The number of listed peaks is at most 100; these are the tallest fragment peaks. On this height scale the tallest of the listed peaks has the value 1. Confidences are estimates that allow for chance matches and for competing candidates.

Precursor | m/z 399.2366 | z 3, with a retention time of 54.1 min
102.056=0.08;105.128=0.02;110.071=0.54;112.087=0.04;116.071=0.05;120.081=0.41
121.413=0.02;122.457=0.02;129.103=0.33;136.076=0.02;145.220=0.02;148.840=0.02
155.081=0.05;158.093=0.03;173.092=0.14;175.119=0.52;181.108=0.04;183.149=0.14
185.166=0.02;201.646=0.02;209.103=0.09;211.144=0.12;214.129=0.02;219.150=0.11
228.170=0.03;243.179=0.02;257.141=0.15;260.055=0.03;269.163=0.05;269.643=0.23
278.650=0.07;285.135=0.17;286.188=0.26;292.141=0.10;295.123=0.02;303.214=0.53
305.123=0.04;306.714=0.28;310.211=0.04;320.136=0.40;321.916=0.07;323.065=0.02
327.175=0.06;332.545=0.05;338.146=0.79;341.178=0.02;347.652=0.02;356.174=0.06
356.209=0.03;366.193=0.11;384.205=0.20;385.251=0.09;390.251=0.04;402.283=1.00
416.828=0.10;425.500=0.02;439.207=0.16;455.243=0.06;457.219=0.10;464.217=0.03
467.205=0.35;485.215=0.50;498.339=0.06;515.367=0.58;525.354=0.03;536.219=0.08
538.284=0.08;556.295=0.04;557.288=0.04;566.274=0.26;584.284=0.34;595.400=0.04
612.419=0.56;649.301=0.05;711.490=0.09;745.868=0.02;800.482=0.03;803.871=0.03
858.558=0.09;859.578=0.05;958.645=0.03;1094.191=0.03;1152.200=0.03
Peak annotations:
y1: 175.119
y2: 303.214
y3: 402.283
y3++: 201.646
y4: 515.367
y5: 612.419
y5++: 306.714
y6: 711.490
y7: 858.558
y8+++: 332.545
b3: 338.146
b4: 485.215
b5: 584.284
y1-NH3: 158.093
y2-NH3: 286.188
y4-NH3: 498.339
y5-NH3: 595.400
b3-H2O: 320.136
b4-H2O: 467.205
b5-H2O: 566.274
a1: 102.056
a2: 173.092
a4: 457.219
int(AH-CO): 181.108
int(PL-CO): 183.149
int(AH): 209.103
int(PL): 211.144
int(VK): 228.170
int(HF-CO): 257.141
int(HF): 285.135
int(VPL): 310.211
int(AHF): 356.174
int(HFV): 384.205
int(AHFV): 455.243
H immonium: 110.071
R-NH3 immonium: 112.087
F immonium: 120.081
Sequence: EAHFVPLVKR
Conf.: secure, 99%
Also possible: nothing close
Mods: none
Molecular formula: C56H90N16O13
Calculated mass: 1194.6873 Da
Mass error: +0.5 ppm
Backbone bonds with an ion: 8 of 9
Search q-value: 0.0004
Species: Homo sapiens
Order not shown by the fragments: E1-A2

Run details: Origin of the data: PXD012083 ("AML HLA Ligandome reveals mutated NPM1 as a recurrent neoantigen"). Species: Homo sapiens. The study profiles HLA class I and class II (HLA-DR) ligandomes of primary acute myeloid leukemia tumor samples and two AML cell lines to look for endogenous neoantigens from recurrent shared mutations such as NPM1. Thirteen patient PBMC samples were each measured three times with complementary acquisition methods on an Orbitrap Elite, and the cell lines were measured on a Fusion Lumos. Note that the peptides were measured with no protease digestion. Dissociation method: HCD.